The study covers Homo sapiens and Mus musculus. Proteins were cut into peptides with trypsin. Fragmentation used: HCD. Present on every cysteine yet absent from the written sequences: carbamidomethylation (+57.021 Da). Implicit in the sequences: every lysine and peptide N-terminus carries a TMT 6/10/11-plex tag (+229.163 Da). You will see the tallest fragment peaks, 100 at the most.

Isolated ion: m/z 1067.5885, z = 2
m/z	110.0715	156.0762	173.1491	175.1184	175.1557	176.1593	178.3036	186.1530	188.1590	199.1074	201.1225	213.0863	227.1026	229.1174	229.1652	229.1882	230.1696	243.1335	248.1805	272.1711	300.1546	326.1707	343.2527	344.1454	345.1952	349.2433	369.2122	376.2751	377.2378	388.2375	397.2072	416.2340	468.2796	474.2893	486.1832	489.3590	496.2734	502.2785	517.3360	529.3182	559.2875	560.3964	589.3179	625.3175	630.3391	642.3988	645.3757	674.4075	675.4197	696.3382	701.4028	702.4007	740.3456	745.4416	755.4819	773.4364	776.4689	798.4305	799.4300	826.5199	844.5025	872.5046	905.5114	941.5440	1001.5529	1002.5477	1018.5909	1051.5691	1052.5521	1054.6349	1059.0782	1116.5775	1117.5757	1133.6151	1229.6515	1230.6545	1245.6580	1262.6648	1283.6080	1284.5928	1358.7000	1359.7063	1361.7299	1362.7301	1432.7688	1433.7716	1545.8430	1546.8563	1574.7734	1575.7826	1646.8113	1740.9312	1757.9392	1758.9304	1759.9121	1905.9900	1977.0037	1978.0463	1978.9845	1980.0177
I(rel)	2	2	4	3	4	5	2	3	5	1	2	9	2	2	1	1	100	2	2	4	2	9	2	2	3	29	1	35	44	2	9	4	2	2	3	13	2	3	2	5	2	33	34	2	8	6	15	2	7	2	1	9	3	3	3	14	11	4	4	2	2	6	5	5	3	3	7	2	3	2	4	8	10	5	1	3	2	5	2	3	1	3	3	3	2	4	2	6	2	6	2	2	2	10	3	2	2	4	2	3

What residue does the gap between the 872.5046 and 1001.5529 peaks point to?
Peak-to-peak difference 129.0483; matches glutamate (E), residue mass 129.0426.

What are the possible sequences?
{"FPDLAVEDLETDALK": "confident"}

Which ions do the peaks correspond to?
230.1696 intact tag | 377.2378 b1 | 376.2751 y1 | 589.3179 b3 | 560.3964 y3 | 349.2433 a1 | 773.4364 b5 | 489.3590 y2 | 776.4689 y5 | 1117.5757 b8 M+1 | 213.0863 int. PD | 702.4007 b4 | 397.2072 int. PDLA | 326.1707 int. PDL | 1116.5775 b8 | 675.4197 y4 | 1018.5909 y7 | 872.5046 b6 | 1262.6648 y9 | 905.5114 y6 | 1133.6151 y8 | 1059.0782 precursor-NH3++ | 1362.7301 y10 M+1 | 745.4416 a5 | 1361.7299 y10 | 1001.5529 b7 | 1574.7734 b12 | 496.2734 int. PDLAV | 1757.9392 y14 | 625.3175 int. PDLAVE | 229.1174 int. DL | 674.4075 a4 | 1545.8430 y12 | 1432.7688 y11 | 474.2893 b2 | 300.1546 int. DLA | 243.1335 int. LE | 201.1225 int. DL-CO | 344.1454 int. VED | 1229.6515 b9 | 1358.7000 b10

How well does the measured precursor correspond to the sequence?
Using the theoretical m/z of 1067.5878, one obtains an error of +0.6 ppm.

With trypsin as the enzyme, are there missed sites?
Zero.

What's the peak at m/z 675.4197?
The ion y4 accounts for m/z 675.4197: the last 4 residues (DALK), charge 1+.

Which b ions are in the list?
b1, b2, b3, b4, b5, b6, b7, b8, b9, b10 and b12.